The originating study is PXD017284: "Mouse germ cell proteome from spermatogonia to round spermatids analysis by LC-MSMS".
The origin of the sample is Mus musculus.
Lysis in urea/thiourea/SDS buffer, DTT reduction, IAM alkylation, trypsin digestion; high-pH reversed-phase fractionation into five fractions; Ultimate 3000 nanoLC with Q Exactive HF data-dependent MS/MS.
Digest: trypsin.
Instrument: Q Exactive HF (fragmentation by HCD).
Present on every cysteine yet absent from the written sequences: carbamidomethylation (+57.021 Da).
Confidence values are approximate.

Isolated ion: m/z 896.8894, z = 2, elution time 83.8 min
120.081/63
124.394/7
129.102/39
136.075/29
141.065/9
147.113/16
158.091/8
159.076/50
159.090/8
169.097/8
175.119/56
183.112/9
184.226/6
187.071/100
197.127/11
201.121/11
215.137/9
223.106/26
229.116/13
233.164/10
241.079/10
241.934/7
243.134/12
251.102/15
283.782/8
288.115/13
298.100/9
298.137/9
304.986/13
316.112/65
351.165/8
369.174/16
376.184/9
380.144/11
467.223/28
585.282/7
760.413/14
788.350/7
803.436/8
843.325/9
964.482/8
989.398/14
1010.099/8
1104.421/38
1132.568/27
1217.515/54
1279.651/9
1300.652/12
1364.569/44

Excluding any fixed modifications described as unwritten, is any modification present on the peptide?
No, none.

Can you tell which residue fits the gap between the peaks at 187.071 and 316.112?
Gap 129.041: glutamate (E), residue mass 129.043.

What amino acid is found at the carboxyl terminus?
Arginine, R.

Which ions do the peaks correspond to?
  120.081 imm F
  136.075 imm Y
  158.091 y1-NH3
  159.076 a2
  175.119 y1
  187.071 b2
  201.121 int. LD-CO
  215.137 int. EI-CO
  229.116 int. LD
  243.134 int. EI
  288.115 a3
  298.100 b3-H2O
  316.112 b3
  376.184 int. FLD
  467.223 y3
  989.398 y7
  1104.421 y8
  1217.515 y9
  1364.569 y10

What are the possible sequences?
1. GEEIFLDMFEDEYR - almost certain

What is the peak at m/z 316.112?
mz=316.112; ion=b3; description=the first 3 residues (GEE), charge 1+

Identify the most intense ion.
Assignment for m/z 187.071: b2, i.e. the first 2 residues (GE), charge 1+.